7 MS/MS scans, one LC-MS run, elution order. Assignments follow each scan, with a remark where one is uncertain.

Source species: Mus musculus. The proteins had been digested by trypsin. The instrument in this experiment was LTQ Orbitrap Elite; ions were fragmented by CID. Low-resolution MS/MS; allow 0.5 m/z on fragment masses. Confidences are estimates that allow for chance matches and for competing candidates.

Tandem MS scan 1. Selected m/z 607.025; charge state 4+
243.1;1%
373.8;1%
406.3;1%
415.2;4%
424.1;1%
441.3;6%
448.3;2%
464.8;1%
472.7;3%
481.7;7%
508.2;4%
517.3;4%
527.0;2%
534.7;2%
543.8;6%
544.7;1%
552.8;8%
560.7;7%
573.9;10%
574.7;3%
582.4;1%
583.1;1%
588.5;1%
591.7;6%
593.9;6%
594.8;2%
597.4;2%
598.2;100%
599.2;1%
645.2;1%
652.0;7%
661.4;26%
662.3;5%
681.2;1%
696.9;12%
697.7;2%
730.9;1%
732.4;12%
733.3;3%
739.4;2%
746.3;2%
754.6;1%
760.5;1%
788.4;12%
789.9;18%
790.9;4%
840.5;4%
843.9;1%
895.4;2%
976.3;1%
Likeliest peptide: KEGDGSATTDAAPATS(ph)PKAEEPSK, probability 65%; KEGDGSATTDAAPATSPKAEEPS(ph)K, probability 20%
Measured neutral mass: 2424.071 Da
Annotation (top candidate): 788.4 = y7; 661.4 = y12++; 441.3 = y12+++; 696.9 = y13++ +A; 732.4 = y14++ +A; 789.9 = y15++ +D; 840.5 = y16++ +T; 560.7 = y16+++; 481.7 = b10++; 517.3 = b11++ +A; 552.8 = b12++ +A; 543.8 = b12-H2O++

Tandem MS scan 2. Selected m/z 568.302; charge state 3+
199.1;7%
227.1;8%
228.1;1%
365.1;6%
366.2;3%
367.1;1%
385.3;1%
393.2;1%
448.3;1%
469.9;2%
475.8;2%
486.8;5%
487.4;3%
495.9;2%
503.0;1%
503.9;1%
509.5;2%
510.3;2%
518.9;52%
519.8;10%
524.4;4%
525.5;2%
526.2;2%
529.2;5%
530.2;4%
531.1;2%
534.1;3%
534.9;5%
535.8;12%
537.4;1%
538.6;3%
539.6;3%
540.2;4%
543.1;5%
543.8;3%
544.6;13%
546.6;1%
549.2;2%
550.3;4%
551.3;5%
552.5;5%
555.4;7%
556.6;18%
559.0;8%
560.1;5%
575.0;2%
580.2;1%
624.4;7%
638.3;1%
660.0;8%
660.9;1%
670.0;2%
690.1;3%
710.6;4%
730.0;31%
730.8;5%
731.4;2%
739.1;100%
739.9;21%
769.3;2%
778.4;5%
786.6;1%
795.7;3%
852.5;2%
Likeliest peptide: LIGTAVPQRTS(ph)PTGPK, probability 75%; LIGTAVPQRT(ph)SPTGPK, probability 15%; LIGTAVPQRTSPT(ph)GPK, probability 5%
Measured neutral mass: 1701.884 Da
Annotation (top candidate): 660.0 = y12++; 739.1 = y14++ +GT; 555.4 = b6; 518.9 = b10++; 690.1 = y14-H3PO4++; 535.8 = prec-H3PO4+++

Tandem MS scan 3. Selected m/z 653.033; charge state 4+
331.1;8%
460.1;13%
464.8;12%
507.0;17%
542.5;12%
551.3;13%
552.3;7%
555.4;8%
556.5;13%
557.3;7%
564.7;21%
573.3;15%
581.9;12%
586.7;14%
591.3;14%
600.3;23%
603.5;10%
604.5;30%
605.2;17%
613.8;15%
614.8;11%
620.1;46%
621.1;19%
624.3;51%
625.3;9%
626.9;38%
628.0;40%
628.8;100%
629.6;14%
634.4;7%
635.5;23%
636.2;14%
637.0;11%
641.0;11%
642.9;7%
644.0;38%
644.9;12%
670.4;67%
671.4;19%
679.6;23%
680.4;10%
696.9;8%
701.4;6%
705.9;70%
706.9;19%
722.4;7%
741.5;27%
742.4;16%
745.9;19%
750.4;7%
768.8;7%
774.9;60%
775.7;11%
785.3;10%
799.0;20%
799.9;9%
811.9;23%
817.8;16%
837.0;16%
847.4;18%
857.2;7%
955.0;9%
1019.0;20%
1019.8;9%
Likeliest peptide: TGES(ph)ARSEDDAASGEHDIQIEGVR, probability 45%; TGESARS(ph)EDDAASGEHDIQIEGVR, probability 30%; T(ph)GESARSEDDAASGEHDIQIEGVR, probability 20%
Measured neutral mass: 2608.103 Da
Annotation (top candidate): 331.1 = y3 +GVR; 460.1 = y4 +E; 573.3 = y5 +I; 701.4 = y6 +Q; 670.4 = y12++; 705.9 = y13++ +A; 741.5 = y14++ +A; 799.0 = y15++ +D; 774.9 = y21+++; 564.7 = b10++; 600.3 = b11++ +A; 955.0 = b18++; 1019.0 = b19++ +Q; 551.3 = b11-H3PO4++; 586.7 = b12-H3PO4++; 604.5 = b18-H3PO4+++; 626.9 = y11++ or b12-H2O++; 628.8 = prec-H3PO4++++

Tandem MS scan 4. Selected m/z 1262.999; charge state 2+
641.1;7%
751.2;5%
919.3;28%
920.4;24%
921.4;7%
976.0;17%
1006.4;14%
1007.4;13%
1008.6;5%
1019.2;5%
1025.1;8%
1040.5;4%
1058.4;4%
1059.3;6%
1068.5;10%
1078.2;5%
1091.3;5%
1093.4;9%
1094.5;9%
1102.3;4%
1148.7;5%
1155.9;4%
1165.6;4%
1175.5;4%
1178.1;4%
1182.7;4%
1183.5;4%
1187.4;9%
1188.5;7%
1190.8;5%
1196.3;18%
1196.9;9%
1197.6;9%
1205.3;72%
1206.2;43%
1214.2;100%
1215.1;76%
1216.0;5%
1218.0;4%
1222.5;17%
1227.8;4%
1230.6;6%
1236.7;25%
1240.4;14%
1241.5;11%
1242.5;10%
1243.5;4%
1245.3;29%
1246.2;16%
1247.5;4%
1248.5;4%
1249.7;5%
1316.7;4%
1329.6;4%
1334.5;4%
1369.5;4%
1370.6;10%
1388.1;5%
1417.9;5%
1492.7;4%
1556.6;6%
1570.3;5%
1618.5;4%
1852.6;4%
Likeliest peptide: ETC(cam)SPVSEGEEFS(ph)SPATNTC(cam)GAK, probability 30%; ETC(cam)SPVS(ph)EGEEFSSPATNTC(cam)GAK, probability 25%; ETC(cam)S(ph)PVSEGEEFSSPATNTC(cam)GAK, probability 20%; ETC(cam)SPVSEGEEFSS(ph)PATNTC(cam)GAK, probability 10%
Measured neutral mass: 2523.983 Da
Annotation (top candidate): 751.2 = y7; 919.3 = y9 +PA; 1006.4 = y10 +S; 976.0 = y18++; 1205.3 = b11; 1222.5 = y12-H3PO4; 1618.5 = y15-NH3; 1852.6 = y18-H3PO4; 1058.4 = b10-H2O; 1187.4 = b11-H2O; 1334.5 = b12-H2O; 1214.2 = prec-H3PO4++; 1188.5 = b11-H2O isotope; 1206.2 = b11 isotope

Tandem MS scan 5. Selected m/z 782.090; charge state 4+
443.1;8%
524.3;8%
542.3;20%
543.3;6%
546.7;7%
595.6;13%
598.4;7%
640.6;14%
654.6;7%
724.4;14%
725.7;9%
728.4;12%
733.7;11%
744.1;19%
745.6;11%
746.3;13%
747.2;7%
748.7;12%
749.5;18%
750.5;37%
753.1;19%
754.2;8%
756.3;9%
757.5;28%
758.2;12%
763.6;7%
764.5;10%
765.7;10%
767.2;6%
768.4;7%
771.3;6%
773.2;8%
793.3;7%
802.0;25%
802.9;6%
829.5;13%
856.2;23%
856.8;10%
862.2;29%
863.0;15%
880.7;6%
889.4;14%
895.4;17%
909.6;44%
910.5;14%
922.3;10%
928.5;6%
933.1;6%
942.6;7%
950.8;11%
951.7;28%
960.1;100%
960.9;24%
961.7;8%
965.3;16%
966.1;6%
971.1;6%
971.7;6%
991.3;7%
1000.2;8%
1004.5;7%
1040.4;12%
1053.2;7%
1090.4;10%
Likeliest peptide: TLEVVS(ph)PSQSVTGSAGHTPYYQS(ph)PTDEK, probability 60%; TLEVVSPS(ph)QSVTGSAGHTPYYQS(ph)PTDEK, probability 10%; TLEVVS(ph)PSQSVTGSAGHTPYYQSPT(ph)DEK, probability 5%
Measured neutral mass: 3124.331 Da
Annotation (top candidate): 756.3 = y6; 802.0 = y13++; 960.1 = y17++; 1053.2 = y19++ +SV; 862.2 = y23+++; 542.3 = b5; 1040.4 = b20++; 1090.4 = b10-H2O; 991.3 = b20-H3PO4++; 524.3 = b5-H2O or y8++; 909.6 = y16++ or b19-H3PO4++; 543.3 = b5 isotope

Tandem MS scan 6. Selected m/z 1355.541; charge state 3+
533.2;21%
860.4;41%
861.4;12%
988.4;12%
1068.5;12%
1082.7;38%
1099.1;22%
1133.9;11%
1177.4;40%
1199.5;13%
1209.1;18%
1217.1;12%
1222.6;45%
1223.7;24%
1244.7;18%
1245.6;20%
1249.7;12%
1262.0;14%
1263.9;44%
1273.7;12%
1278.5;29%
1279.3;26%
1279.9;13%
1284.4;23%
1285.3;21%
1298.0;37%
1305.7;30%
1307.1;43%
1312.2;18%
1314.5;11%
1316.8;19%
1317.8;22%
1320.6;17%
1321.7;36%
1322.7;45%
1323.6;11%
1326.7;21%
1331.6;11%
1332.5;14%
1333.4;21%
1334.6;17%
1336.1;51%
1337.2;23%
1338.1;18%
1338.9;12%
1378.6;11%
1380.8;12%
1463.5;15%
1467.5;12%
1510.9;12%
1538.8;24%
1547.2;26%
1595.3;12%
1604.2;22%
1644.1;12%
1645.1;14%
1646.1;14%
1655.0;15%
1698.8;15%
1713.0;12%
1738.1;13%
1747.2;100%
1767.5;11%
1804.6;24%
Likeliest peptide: no confident match
Measured neutral mass: 4063.601 Da

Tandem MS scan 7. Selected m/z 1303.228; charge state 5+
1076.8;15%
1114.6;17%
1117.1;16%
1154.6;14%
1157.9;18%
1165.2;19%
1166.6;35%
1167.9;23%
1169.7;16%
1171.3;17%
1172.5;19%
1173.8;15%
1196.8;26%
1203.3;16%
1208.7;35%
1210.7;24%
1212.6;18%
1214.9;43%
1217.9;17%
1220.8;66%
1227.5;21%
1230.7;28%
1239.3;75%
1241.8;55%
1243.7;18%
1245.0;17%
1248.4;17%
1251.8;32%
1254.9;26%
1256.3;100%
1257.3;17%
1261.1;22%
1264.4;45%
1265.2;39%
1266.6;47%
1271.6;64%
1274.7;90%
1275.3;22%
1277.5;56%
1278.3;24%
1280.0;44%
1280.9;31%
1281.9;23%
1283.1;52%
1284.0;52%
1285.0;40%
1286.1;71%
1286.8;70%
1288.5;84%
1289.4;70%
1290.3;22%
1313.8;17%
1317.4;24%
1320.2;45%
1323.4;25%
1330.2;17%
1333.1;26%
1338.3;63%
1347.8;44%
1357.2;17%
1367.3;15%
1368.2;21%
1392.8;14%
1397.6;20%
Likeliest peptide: unknown
Measured neutral mass: 6511.104 Da